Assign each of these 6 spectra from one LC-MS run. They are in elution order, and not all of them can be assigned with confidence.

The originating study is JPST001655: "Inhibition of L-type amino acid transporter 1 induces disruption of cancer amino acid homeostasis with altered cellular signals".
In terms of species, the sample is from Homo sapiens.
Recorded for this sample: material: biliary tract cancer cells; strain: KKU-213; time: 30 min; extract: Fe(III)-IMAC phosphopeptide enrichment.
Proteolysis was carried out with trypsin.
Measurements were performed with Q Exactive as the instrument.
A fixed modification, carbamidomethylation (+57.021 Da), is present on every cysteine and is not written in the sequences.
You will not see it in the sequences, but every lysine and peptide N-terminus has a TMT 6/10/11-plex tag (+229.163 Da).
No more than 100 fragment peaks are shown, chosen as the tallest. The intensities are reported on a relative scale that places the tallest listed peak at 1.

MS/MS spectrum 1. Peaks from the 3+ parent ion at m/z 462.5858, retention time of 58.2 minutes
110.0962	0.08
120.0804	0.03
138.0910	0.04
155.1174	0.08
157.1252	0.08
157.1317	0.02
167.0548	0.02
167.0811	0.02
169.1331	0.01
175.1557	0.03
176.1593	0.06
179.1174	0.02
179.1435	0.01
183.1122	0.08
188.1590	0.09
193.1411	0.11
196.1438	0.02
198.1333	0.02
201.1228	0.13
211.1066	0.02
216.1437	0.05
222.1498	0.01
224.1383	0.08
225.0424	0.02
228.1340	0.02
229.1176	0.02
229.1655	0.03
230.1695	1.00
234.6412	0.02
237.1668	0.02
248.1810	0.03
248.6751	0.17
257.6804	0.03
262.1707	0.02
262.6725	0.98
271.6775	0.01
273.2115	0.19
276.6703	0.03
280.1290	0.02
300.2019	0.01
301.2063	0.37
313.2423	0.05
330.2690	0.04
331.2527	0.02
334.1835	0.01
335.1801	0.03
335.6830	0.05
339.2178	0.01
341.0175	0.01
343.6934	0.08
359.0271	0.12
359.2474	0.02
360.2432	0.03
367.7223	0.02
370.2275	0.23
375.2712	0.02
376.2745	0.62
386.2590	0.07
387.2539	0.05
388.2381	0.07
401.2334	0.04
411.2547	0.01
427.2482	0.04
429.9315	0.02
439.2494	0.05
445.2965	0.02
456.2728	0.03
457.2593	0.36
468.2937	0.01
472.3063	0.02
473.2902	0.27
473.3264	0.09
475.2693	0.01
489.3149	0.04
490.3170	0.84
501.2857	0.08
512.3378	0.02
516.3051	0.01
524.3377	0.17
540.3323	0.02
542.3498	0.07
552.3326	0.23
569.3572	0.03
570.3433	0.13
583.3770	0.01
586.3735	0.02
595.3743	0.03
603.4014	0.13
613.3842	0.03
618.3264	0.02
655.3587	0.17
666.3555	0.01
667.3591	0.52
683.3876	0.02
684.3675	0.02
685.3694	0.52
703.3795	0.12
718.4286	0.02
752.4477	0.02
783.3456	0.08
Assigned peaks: whole tag = 230.1695; a1+ = 273.2115; b1+ = 301.2063; y1-NH3+ = 359.2474; a2+ = 360.2432; b2-H2O+ = 370.2275; y1+ = 376.2745; b2+ = 388.2381; b3-H3PO4+ = 457.2593; y2-H2O+ = 472.3063; y2-NH3+ = 473.2902; y2+ = 490.3170; b4-H3PO4+ = 570.3433; y3-NH3+ = 586.3735; y3+ = 603.4014; b5-H3PO4+ = 685.3694; y4+ = 718.4286; b5+ = 783.3456
Peptide: ASS[Phospho]LDLNK (probable, 95%)
Theoretical neutral mass: 1384.7369 Da

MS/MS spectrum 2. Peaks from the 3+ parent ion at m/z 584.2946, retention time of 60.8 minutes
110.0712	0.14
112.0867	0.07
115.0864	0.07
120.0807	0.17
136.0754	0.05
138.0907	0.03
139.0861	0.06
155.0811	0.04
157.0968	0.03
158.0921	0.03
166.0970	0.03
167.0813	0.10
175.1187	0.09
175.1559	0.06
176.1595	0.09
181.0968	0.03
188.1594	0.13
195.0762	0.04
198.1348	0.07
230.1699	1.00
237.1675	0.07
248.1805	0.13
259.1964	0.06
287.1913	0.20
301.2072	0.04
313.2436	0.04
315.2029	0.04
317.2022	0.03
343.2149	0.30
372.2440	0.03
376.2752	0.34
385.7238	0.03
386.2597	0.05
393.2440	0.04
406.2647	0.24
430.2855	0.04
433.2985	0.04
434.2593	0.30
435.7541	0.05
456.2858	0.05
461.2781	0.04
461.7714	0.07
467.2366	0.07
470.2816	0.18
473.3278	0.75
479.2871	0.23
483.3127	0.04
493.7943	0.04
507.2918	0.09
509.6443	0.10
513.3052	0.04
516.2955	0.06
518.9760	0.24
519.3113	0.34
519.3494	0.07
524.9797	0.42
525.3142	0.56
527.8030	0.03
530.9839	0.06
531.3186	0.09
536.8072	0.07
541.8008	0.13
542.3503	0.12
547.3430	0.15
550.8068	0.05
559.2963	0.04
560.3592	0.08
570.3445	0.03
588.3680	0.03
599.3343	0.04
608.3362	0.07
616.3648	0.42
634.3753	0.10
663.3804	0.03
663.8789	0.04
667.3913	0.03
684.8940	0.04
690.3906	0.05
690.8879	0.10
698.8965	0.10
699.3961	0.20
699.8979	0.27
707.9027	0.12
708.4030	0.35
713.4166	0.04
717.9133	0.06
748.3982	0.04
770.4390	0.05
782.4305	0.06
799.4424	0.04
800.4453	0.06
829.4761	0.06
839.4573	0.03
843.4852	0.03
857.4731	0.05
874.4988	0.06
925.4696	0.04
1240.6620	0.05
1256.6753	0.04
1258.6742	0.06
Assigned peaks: immonium R-NH3 = 112.0867; immonium F = 120.0807; whole tag = 230.1699; y2++ = 237.1675; a1+ = 259.1964; b1+ = 287.1913; y1+ = 376.2752; y5-H3PO4++ = 393.2440; a2+ = 406.2647; b2+ = 434.2593; y7-H3PO4++ = 470.2816; y2+ = 473.3278; b8-H3PO4++ = 507.2918; a3+ = 519.3494; y3-H3PO4+ = 542.3503; b3+ = 547.3430; b4-H3PO4+ = 616.3648; b5-H3PO4+ = 713.4166; b6-H3PO4+ = 770.4390; b7-H3PO4+ = 857.4731
Peptide: GFLS[Phospho]PGSRS[Phospho]PK (probable, 85%); else GFLS[Phospho]PGS[Phospho]RSPK (unlikely, 15%)
The site of the modification is ambiguous.
Theoretical neutral mass: 1749.8622 Da

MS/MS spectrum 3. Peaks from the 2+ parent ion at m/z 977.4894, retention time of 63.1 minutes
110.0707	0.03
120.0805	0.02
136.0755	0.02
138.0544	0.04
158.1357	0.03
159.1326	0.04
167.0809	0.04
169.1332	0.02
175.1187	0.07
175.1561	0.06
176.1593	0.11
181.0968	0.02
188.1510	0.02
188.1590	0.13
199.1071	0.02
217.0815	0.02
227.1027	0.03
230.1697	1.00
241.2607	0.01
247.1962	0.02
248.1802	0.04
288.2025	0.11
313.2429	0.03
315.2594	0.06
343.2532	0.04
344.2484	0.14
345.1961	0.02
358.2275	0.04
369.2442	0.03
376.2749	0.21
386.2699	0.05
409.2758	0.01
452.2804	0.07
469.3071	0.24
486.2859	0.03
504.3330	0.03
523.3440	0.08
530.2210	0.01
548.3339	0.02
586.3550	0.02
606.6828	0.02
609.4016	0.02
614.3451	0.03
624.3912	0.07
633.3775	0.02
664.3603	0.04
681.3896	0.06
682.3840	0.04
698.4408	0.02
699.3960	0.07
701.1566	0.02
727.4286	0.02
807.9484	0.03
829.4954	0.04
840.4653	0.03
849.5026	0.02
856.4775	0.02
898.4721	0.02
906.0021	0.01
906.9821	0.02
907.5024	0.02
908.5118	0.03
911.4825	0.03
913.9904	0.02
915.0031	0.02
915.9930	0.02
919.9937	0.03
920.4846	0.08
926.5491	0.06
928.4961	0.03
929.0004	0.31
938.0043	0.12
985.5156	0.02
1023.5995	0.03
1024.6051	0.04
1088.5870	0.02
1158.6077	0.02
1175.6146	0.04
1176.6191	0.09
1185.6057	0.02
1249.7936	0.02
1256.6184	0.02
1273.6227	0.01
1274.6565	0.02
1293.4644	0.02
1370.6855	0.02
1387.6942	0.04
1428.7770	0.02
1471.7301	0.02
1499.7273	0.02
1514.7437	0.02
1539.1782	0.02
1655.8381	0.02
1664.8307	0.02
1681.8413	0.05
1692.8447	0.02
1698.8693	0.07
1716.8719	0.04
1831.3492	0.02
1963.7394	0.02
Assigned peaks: immonium F = 120.0805; whole tag = 230.1697; y1+ = 376.2749; b1+ = 386.2699; b2-H3PO4+ = 469.3071; y2+ = 523.3440; y3+ = 624.3912; b4-H3PO4+ = 681.3896; y5+ = 840.4653; p-H3PO4++ = 928.4961; y7+ = 1088.5870; y8+ = 1175.6146; y9-NH3+ = 1273.6227; y10+ = 1387.6942
Peptide: RT[Phospho]PDSTFSETFK (confident, 98%)
Theoretical neutral mass: 1952.9651 Da

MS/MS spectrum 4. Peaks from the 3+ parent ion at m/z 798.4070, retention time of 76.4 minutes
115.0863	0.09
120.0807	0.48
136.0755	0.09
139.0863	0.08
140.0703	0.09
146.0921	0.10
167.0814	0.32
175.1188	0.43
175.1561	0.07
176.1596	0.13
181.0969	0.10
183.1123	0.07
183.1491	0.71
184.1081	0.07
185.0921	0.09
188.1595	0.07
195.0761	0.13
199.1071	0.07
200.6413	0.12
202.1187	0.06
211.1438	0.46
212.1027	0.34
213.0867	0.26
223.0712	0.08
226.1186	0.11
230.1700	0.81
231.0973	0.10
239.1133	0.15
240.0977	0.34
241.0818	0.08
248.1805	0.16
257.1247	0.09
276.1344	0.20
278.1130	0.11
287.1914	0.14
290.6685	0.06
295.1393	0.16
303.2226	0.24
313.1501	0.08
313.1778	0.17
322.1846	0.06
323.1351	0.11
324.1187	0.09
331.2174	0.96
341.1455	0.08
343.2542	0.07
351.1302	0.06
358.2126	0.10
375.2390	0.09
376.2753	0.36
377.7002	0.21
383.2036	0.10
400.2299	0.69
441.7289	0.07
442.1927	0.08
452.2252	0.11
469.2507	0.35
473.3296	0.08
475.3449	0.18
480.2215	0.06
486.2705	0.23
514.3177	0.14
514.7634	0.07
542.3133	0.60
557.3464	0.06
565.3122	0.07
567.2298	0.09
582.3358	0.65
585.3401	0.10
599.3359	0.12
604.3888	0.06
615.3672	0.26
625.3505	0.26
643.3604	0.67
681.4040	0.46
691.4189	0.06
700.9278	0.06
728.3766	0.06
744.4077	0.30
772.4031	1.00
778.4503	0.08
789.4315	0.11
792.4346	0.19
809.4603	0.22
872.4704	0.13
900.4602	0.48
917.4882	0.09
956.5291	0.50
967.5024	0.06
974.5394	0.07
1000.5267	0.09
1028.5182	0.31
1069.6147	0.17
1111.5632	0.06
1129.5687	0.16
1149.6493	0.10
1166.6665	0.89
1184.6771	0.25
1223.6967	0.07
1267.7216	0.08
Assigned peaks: immonium F = 120.0807; y1+ = 175.1188; int TP-H2O = 181.0969; int PL-CO = 183.1491; int PN-CO = 184.1081; int TP = 199.1071; int PL = 211.1438; int PN = 212.1027; int TE-H2O = 213.0867; int PQ = 226.1186; whole tag = 230.1700; int TE = 231.0973; int QQ = 257.1247; int FQ = 276.1344; int PNT-H2O = 295.1393; a1+ = 303.2226; int PNT = 313.1501; b1+ = 331.2174; int PLF = 358.2126; y3-NH3+ = 383.2036; y3+ = 400.2299; int PNTE = 442.1927; y4-H3PO4+ = 469.2507; int PLFQ = 486.2705; a3+ = 514.3177; b3+ = 542.3133; y4+ = 567.2298; y5-H3PO4+ = 582.3358; int PLFQV = 585.3401; a4+ = 615.3672; b4-H2O+ = 625.3505; b4+ = 643.3604; y6-H3PO4+ = 681.4040; a5+ = 744.4077; b5+ = 772.4031; y7-H3PO4+ = 809.4603; a6+ = 872.4704; b6+ = 900.4602; y8-H3PO4+ = 956.5291; a7+ = 1000.5267; b7+ = 1028.5182; y9-H3PO4+ = 1069.6147; b8-H2O+ = 1111.5632; b8+ = 1129.5687; y10-H3PO4+ = 1166.6665; y11-H3PO4+ = 1267.7216
Peptide: TPNTEQQTPLFQVIS[Phospho]PQR (confident, 99%)
Theoretical neutral mass: 2392.1991 Da

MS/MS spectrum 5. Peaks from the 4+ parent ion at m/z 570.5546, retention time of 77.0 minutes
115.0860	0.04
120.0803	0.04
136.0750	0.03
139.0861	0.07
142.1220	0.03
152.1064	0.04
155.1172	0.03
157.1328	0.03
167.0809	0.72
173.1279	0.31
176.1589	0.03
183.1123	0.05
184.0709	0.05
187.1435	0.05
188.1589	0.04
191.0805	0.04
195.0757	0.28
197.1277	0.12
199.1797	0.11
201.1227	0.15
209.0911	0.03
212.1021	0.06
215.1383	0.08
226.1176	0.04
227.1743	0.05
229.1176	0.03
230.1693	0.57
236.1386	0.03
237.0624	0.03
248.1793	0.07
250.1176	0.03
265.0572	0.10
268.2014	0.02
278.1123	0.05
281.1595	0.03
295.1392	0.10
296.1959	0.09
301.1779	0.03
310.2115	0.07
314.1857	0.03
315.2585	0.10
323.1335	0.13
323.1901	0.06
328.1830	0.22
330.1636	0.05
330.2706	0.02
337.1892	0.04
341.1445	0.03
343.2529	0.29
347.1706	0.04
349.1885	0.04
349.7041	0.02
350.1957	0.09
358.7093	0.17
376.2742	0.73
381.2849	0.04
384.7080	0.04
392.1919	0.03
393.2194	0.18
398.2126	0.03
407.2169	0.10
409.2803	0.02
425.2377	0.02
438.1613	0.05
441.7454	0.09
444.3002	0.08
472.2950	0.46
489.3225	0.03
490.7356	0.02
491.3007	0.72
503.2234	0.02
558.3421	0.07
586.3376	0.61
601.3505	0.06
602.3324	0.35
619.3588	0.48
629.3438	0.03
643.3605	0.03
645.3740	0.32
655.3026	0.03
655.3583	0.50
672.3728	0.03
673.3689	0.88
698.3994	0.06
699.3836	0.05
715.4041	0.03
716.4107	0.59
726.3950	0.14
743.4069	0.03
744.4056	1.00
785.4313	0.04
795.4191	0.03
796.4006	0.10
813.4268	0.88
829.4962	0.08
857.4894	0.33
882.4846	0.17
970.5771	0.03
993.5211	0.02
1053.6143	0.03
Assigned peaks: int TV-CO = 173.1279; int TV-H2O = 183.1123; int LT-CO = 187.1435; int LT-H2O = 197.1277; int LL-CO = 199.1797; int TV = 201.1227; int LT = 215.1383; int PQ = 226.1176; int LL = 227.1743; int VE = 229.1176; whole tag = 230.1693; int PS[Phospho]-CO = 237.0624; int PS[Phospho] = 265.0572; y3-H2O++ = 301.1779; a1+ = 315.2585; int TVE = 330.1636; int PQD = 341.1445; b1+ = 343.2529; y4-H2O++ = 349.7041; y4-NH3++ = 350.1957; y4++ = 358.7093; y1+ = 376.2742; y5-H3PO4++ = 393.2194; y6-H3PO4++ = 441.7454; a2+ = 444.3002; b2+ = 472.2950; y6++ = 490.7356; y2+ = 491.3007; a3+ = 558.3421; b3+ = 586.3376; y3-H2O+ = 601.3505; y3-NH3+ = 602.3324; y3+ = 619.3588; a4+ = 645.3740; b4-H2O+ = 655.3583; b4+ = 673.3689; y4-H2O+ = 698.3994; y4-NH3+ = 699.3836; y4+ = 716.4107; b5-H2O+ = 726.3950; b5+ = 744.4056; y5-H3PO4+ = 785.4313; a6+ = 829.4962; b6+ = 857.4894; y6-H3PO4+ = 882.4846; b7+ = 970.5771; b8-H2O+ = 1053.6143
Peptide: LENSALLTVEPS[Phospho]PQDK (confident, 99%)
Theoretical neutral mass: 2278.1863 Da

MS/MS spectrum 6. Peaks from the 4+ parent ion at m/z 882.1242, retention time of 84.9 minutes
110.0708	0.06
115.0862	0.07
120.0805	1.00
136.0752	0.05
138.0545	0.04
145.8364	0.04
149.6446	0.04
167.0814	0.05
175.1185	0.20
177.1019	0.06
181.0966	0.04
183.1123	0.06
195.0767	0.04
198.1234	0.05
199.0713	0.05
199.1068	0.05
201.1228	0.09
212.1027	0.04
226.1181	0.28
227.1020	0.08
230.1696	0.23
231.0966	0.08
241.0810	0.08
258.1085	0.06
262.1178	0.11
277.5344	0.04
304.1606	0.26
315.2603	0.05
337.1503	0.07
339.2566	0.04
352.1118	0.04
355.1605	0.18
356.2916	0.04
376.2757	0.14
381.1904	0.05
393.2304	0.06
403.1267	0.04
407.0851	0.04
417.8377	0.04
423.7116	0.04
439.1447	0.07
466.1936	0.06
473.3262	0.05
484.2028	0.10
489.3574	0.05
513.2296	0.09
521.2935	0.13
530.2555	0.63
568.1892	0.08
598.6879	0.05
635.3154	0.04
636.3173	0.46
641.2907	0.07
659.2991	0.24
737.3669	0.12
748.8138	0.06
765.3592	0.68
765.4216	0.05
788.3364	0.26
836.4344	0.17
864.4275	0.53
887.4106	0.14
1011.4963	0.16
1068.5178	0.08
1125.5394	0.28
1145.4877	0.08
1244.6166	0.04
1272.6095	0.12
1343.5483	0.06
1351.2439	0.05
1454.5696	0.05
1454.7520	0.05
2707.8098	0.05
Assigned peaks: immonium F = 120.0805; immonium Y = 136.0752; y1+ = 175.1185; int VT-H2O = 183.1123; int PQ-CO = 198.1234; int EP-CO = 199.1068; int VT = 201.1228; int PQ = 226.1181; int EP = 227.1020; whole tag = 230.1696; int TE = 231.0966; int QE = 258.1085; int FGG = 262.1178; y2+ = 304.1606; int EPQ-H2O = 337.1503; int EPQ = 355.1605; b1+ = 393.2304; int EPQE = 484.2028; y4-NH3+ = 513.2296; b2+ = 521.2935; y4+ = 530.2555; b3+ = 636.3173; y5-H2O+ = 641.2907; y5+ = 659.2991; a4+ = 737.3669; b4+ = 765.3592; y6+ = 788.3364; a5+ = 836.4344; b5+ = 864.4275; y7+ = 887.4106; b6+ = 1011.4963; b7+ = 1068.5178; b8+ = 1125.5394; y9+ = 1145.4877; a9+ = 1244.6166; b9+ = 1272.6095; y11-H3PO4+ = 1343.5483
Peptide: YQDEVFGGFVTEPQEES[Phospho]EEEVEEPEER (likely, 80%); else YQDEVFGGFVT[Phospho]EPQEESEEEVEEPEER (unlikely, 10%)
The site of the modification is ambiguous.